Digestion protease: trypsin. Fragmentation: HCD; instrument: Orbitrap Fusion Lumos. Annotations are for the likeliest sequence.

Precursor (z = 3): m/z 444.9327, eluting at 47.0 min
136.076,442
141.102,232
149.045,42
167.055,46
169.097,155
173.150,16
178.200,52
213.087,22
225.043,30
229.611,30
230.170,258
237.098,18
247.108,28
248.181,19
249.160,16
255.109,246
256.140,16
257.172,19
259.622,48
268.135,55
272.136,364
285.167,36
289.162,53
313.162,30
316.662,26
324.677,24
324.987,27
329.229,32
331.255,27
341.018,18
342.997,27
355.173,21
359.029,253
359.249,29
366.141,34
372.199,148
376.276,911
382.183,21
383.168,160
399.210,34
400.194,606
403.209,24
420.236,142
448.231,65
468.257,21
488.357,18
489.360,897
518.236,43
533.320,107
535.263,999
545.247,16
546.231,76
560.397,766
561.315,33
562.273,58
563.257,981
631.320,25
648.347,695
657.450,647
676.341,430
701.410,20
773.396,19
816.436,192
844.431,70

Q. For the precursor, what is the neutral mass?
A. It is 1331.776 Da, since (m/z − 1.00728) × 3 gives that value.

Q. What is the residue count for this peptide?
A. Residues: 9.

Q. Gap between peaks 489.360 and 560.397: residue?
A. The interval measures 71.037 and matches alanine (A), residue mass 71.037.

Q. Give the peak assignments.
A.
- 535.26: a(4)+
- 563.26: b(4)+
- 376.28: y(1)+
- 489.36: y(2)+
- 560.40: y(3)+
- 648.35: a(5)+
- 657.45: y(4)+
- 400.19: b(3)+
- 136.08: Y immonium
- 676.34: b(5)+
- 272.14: b(2)+
- 230.17: intact tag
- 255.11: b(2)-NH3+
- 141.10: internal-PA-CO
- 816.44: a(7)+
- 383.17: b(3)-NH3+
- 169.10: internal-PA
- 372.20: a(3)+
- 546.23: b(4)-NH3+
- 844.43: b(7)+
- 448.23: internal-RQY
- 285.17: internal-RQ
- 561.32: internal-RQYL
- 329.23: y(4)++
- 359.25: y(1)-NH3+
- 382.18: b(3)-H2O+
- 773.40: b(6)+
- 257.17: internal-RQ-CO
- 545.25: b(4)-H2O+

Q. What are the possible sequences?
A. DRQYLPALK[+229.1629]
How sure: high
Close rivals: n/a

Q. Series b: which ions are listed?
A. b2, b3, b4, b5, b6 and b7.

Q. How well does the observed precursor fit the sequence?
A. A theoretical m/z of 444.9328 puts the error at -0.1 ppm.